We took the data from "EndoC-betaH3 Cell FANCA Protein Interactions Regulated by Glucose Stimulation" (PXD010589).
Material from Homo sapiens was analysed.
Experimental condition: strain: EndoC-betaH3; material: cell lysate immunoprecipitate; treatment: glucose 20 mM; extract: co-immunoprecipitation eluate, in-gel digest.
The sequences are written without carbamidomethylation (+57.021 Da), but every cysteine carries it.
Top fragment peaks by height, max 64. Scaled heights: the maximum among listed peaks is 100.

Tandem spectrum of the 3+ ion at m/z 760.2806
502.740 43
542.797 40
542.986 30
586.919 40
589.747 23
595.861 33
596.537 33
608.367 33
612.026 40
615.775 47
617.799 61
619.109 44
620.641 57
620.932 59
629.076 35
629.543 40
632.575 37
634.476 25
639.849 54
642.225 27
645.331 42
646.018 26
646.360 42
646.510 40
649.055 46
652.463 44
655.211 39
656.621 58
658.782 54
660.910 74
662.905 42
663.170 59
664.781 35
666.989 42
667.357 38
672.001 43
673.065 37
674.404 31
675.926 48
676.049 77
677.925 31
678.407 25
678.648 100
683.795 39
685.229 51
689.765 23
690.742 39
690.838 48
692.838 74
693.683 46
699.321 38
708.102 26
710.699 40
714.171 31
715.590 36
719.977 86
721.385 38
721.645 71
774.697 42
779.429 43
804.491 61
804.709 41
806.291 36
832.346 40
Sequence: no peptide assigned
Precursor neutral mass: 2277.820 Da